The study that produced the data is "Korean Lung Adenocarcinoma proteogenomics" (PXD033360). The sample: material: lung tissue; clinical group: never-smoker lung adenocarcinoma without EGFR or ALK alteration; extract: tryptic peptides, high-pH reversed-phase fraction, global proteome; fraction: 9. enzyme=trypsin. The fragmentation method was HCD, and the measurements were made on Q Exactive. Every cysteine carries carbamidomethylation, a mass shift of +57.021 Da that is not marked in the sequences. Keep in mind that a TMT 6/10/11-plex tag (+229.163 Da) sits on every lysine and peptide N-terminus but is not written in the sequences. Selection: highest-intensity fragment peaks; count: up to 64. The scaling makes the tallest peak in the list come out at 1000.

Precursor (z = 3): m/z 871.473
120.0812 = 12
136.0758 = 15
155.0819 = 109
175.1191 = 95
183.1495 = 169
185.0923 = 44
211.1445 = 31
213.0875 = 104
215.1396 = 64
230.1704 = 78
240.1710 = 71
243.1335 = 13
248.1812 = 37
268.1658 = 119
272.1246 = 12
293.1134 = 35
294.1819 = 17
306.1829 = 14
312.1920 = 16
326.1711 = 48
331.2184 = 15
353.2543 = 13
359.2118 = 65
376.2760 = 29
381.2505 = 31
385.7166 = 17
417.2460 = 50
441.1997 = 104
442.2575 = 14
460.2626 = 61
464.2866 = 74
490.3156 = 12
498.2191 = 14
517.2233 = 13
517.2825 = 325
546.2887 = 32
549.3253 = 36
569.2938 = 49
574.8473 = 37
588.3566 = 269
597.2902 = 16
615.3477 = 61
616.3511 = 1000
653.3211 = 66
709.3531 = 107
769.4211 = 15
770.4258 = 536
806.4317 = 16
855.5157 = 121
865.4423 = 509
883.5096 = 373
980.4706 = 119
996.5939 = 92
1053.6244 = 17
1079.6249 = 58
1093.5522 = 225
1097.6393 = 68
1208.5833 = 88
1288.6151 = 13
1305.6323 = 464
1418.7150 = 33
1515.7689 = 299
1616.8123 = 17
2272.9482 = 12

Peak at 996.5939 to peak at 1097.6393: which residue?
The gap amounts to 101.0454; the matching residue is threonine (T) at residue mass 101.0477.

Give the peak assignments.
175.1191: y1 +R, 417.2460: y3 +LE, 546.2887: y4 +E, 709.3531: y5 +Y, 865.4423: y7 +GV, 980.4706: y8 +D, 1093.5522: y9 +L, 1208.5833: y10 +D, 1305.6323: y11 +P, 653.3211: y11^2, 1418.7150: y12 +L, 1515.7689: y13 +P, 1616.8123: y14 +T, 359.2118: b1 +E, 460.2626: b2 +T, 517.2825: b3 +G, 616.3511: b4 +V, 770.4258: b6 +PG, 883.5096: b7 +L, 996.5939: b8 +L, 1097.6393: b9 +T, 1288.6151: y11-NH3, 1079.6249: b9-H2O, 331.2184: a1, 588.3566: a4, 855.5157: a7, 155.0819: PG internal, 183.1495: PL-CO internal, 185.0923: PD-CO internal, 211.1445: PL internal, 213.0875: PD internal, 215.1396: LT internal, 243.1335: EL internal, 268.1658: PGL internal, 272.1246: DGV internal, 293.1134: YE internal, 294.1819: LTP-H2O internal, 312.1920: LTP internal, 326.1711: LPD internal, 381.2505: PGLL internal, 441.1997: PDLD internal, 498.2191: PDLDG internal, 597.2902: PDLDGV internal, 136.0758: Y immonium, 230.1704: whole tag

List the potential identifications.
1) ETGVPGLLTPLPDLDGVYELER	0.99

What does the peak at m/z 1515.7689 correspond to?
It is y13 at m/z 1515.7689: the last 13 residues (PLPDLDGVYELER), charge 1+.

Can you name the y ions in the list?
y1, y3, y4, y5, y7, y8, y9, y10, y11, y12, y13 and y14.